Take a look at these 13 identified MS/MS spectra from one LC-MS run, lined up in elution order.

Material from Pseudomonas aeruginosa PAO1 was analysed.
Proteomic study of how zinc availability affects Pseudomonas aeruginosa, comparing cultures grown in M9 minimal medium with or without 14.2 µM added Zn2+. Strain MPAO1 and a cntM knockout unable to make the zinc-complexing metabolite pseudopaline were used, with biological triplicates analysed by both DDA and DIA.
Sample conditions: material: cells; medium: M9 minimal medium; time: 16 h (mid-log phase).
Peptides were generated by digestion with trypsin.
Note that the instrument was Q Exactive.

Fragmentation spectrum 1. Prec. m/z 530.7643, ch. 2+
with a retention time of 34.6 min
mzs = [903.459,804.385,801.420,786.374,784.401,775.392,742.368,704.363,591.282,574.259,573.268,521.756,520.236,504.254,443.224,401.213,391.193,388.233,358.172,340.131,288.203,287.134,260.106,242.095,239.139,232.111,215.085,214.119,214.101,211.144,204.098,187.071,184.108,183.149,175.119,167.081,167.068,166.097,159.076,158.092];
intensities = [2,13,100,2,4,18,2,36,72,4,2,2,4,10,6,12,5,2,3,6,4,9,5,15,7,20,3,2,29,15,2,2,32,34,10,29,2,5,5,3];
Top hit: QMPISGNASR
Estimated confidence: 99%
Not ruled out: none
Peaks accounted for: y(1)-NH3 158.092; internal-AS 159.076; y(1) 175.119; internal-PI-CO 183.149; internal-PI 211.144; a(2) 232.111; b(2)-H2O 242.095; b(2) 260.106; b(3)-NH3 340.131; y(8)++ 401.213; y(5) 504.254; precursor-H2O++ 521.756; y(6)-H2O 573.268; y(6)-NH3 574.259; y(6) 591.282; y(7) 704.363; y(8)-NH3 784.401; y(8) 801.420

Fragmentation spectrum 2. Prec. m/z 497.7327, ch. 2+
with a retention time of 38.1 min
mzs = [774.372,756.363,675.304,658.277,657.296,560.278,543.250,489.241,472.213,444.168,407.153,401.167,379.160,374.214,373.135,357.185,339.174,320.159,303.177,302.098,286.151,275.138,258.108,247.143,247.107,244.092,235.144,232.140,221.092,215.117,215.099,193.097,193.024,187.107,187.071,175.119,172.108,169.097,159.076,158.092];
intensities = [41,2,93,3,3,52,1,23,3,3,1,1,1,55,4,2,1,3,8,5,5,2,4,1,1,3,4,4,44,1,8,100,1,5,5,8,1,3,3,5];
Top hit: GYVDADAAGR
Estimated confidence: 99%
Not ruled out: none
Peaks accounted for: y(1)-NH3 158.092; internal-DA-CO 159.076; y(1) 175.119; internal-DA 187.071; a(2) 193.097; b(2) 221.092; y(2) 232.140; internal-ADA 258.108; y(3)-NH3 286.151; internal-DAD 302.098; y(3) 303.177; b(3) 320.159; y(4)-NH3 357.185; internal-DADA 373.135; y(4) 374.214; internal-VDAD 401.167; y(5)-NH3 472.213; y(5) 489.241; y(6)-NH3 543.250; y(6) 560.278; y(7)-H2O 657.296; y(7)-NH3 658.277; y(7) 675.304; y(8)-H2O 756.363; y(8) 774.372

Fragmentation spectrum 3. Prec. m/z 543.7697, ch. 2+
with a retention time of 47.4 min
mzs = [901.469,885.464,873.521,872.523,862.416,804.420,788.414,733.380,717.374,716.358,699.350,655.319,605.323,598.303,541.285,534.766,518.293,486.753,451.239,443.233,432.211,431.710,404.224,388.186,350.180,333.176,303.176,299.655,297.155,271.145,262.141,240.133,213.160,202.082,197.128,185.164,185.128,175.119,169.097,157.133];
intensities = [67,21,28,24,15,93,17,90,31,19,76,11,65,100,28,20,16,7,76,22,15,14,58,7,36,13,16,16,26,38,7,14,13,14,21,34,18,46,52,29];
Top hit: [Gln->pyro-Glu]-QLYTGHTQR
Estimated confidence: 99%
Not ruled out: none
Peaks accounted for: y(1) 175.119; a(2) 197.128; y(4)-H2O++ 262.141; y(4)++ 271.145; y(5)++ 299.655; y(2) 303.176; y(6)++ 350.180; b(3) 388.186; y(3) 404.224; y(7)++ 431.710; y(7)++ iso1 432.211; precursor-H2O++ 534.766; y(4) 541.285; y(5) 598.303; y(6) 699.350; y(7) 862.416
Probable second peptide in the scan: LAPAQSTLER [z=2] - b(2) 185.128; y(4) 518.293; y(5) 605.323; y(6) 733.380; y(7) 804.420; y(8) 901.469

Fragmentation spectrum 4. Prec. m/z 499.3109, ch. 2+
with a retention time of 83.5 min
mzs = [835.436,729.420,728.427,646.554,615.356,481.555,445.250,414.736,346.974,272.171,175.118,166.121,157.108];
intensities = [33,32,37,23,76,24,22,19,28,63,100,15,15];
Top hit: RLPLETLR
Estimated confidence: 90%
Not ruled out: none
Peaks accounted for: y(1)-H2O 157.108; y(1) 175.118; y(6) 728.427

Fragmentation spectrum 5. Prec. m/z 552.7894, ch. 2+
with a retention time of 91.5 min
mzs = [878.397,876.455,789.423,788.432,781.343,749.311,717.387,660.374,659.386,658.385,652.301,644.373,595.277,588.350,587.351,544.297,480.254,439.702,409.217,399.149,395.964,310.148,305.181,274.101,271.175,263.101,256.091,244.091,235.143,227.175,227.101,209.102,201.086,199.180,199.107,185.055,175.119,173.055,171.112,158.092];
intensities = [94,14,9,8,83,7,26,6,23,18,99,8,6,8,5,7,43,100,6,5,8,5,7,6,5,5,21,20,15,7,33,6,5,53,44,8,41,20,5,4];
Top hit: LLPEGDAFSR
Estimated confidence: 99%
Not ruled out: none
Peaks accounted for: y(1)-NH3 158.092; internal-GD 173.055; y(1) 175.119; internal-PE-CO 199.107; a(2) 199.180; internal-PE 227.101; b(2) 227.175; internal-GDA 244.091; internal-PEGD 399.149; y(3) 409.217; y(8)++ 439.702; y(4) 480.254; y(5) 595.277; y(6) 652.301; y(7) 781.343; y(8) 878.397

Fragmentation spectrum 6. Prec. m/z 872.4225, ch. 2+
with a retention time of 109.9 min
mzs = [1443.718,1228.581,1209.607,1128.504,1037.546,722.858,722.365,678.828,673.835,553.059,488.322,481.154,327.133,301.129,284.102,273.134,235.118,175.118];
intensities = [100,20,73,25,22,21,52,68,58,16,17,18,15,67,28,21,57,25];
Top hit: YHPHGDTAVYDTIVR
Estimated confidence: 90%
Not ruled out: none
Peaks accounted for: y(1) 175.118; internal-HP 235.118; a(2) 273.134; b(2) 301.129; y(4) 488.322; y(12)++ 673.835; y(13)++ 722.365; y(11) 1209.607; y(13) 1443.718

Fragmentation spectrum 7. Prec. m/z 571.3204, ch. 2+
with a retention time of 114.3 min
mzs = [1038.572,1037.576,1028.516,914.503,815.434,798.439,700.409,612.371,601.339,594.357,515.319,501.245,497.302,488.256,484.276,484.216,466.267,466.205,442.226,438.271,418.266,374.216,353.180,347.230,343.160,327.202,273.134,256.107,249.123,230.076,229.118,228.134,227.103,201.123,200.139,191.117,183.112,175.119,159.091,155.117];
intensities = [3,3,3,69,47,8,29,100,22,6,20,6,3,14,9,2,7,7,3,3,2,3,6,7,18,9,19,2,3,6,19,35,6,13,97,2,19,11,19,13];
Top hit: NIVDVLNAQR
Estimated confidence: 99%
Not ruled out: none
Peaks accounted for: y(1) 175.119; a(2) 200.139; b(2) 228.134; b(3) 327.202; y(3) 374.216; b(4) 442.226; y(4) 488.256; y(5) 601.339; y(6) 700.409; y(7) 815.434; y(8) 914.503

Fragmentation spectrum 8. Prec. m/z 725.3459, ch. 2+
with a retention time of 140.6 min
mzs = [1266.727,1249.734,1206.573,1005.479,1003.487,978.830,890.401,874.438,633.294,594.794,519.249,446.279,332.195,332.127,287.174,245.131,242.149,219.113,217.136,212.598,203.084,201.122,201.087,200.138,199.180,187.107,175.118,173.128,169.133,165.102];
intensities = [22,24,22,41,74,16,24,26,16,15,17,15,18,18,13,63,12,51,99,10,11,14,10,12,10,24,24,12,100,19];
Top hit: LMAEMLQNDWAK
Estimated confidence: 90%
Not ruled out: none
Peaks accounted for: y(2)-H2O 200.138; y(2)-NH3 201.122; a(2) 217.136; b(2) 245.131; internal-MAE 332.127; y(4) 519.249; y(5) 633.294; y(7) 874.438; y(8) 1005.479

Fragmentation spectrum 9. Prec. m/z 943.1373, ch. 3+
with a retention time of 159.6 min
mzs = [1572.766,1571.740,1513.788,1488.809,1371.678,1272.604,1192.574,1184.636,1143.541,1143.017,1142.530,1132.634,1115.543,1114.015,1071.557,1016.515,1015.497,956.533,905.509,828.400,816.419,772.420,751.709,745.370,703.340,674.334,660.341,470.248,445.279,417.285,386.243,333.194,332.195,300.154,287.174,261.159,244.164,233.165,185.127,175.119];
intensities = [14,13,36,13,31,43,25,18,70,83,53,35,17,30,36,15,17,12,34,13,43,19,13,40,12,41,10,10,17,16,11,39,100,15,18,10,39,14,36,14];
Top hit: LAFLVGPEGGLSDAEVEQAQAAGFHSAR
Estimated confidence: 99%
Not ruled out: none
Peaks accounted for: y(1) 175.119; b(2) 185.127; internal-FL-CO 233.165; internal-FL 261.159; y(5)-H2O++ 300.154; b(3) 332.195; y(3) 333.194; a(4) 417.285; b(4) 445.279; y(4) 470.248; y(6) 674.334; y(7) 745.370; y(8) 816.419; y(10) 1015.497; y(22)++ 1114.015; y(23)++ 1142.530; y(12) 1272.604; y(13) 1371.678; y(15) 1571.740
Probable second peptide in the scan: MNKSELIDAIAASADIPK [z=2] - y(2) 244.164; b(6) 703.340; y(8) 772.420; y(10) 956.533; y(11) 1071.557

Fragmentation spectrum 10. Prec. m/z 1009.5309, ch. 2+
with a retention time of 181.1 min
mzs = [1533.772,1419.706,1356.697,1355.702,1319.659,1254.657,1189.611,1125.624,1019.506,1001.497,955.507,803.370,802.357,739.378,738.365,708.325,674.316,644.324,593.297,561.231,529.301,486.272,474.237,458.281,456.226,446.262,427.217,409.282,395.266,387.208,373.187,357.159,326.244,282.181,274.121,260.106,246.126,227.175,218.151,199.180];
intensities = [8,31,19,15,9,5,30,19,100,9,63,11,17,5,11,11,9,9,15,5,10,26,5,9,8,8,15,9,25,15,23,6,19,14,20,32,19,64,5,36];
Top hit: LIVC[Carbamidomethyl]ITEGIPTLDM[Oxidation]LDAK
Estimated confidence: 99%
Not ruled out: none
Peaks accounted for: a(2) 199.180; y(2) 218.151; b(2) 227.175; internal-C[Carbamidomethyl]I-CO 246.126; internal-VC[Carbamidomethyl] 260.106; internal-C[Carbamidomethyl]I 274.121; b(3) 326.244; internal-PTLD 427.217; y(4) 446.262; a(4) 458.281; internal-VC[Carbamidomethyl]IT 474.237; b(4) 486.272; y(5)-CH4SO 529.301; y(5) 593.297; y(6)-CH4SO 644.324; y(6) 708.325; y(9)-CH4SO 955.507; y(9)-H2O 1001.497; y(9) 1019.506; y(11) 1189.611; y(12)-CH4SO 1254.657; y(13)-CH4SO 1355.702; y(13)-CH4SO iso1 1356.697; y(13) 1419.706

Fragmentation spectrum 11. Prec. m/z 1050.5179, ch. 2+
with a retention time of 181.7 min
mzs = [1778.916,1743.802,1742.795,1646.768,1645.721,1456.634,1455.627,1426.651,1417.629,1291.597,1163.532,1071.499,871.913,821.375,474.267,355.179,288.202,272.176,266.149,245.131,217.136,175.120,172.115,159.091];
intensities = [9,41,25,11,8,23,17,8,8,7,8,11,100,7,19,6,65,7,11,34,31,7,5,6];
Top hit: MIIPPAWQNVETMDADLR
Estimated confidence: 90%
Not ruled out: none
Peaks accounted for: imm(W) 159.091; y(1) 175.120; a(2) 217.136; b(2) 245.131; internal-PPA 266.149; y(2) 288.202; y(4) 474.267; y(7) 821.375; y(15)++ 871.913; y(10) 1163.532; y(11) 1291.597; y(15) 1742.795; y(15) iso1 1743.802

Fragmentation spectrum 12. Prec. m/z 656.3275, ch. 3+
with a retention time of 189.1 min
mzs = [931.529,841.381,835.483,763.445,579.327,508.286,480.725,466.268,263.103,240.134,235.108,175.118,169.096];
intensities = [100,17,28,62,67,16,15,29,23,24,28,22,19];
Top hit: DFMQGQESIPAAIAAYVR
Estimated confidence: 90%
Not ruled out: none
Peaks accounted for: internal-PA 169.096; y(1) 175.118; a(2) 235.108; internal-PAA 240.134; b(2) 263.103; y(9)++ 466.268; y(4) 508.286; y(5) 579.327; y(7) 763.445; y(9) 931.529

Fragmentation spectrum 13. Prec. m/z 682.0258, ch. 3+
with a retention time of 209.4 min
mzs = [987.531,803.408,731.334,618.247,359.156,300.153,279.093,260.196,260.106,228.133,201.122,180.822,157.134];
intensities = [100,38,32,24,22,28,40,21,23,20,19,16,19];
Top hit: MQTEQLVQVAIDALEDLK
Estimated confidence: 90%
Not ruled out: none
Peaks accounted for: internal-VQ 228.133; b(2) 260.106; y(2) 260.196; internal-AID 300.153; internal-QTE 359.156; b(5) 618.247; b(6) 731.334; y(7) 803.408; y(9) 987.531